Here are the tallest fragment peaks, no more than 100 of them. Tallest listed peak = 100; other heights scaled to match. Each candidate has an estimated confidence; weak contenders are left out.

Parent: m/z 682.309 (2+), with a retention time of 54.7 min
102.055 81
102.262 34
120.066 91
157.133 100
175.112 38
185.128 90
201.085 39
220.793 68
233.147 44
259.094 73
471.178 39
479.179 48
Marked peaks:
102.055,y1-H2O
120.066,y1
157.133,a2
185.128,b2
201.085,int(AE)
233.147,y2
259.094,int(EE)
Putative peptide: ALAEEEETEELT, 0.90
Mods: none
Molecular formula: C56H90N12O27
Theoretical neutral mass: 1362.6038 Da
Share of listed intensity explained: 70%
Backbone bonds with an ion: 3 of 11
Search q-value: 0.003
Source protein: Membrane protein putative (SPD_0159, A0A0H2ZPA5)
Protein's organism: Streptococcus pneumoniae
Order not fixed by the main ion series: A1-L2, A3-E10

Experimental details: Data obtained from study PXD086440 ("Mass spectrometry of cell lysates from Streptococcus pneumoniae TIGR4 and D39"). Species in the dataset: Streptococcus pneumoniae TIGR4 and Streptococcus pneumoniae D39. The peptides result from digestion with trypsin. Spectra from Q Exactive HF, fragmentation method HCD.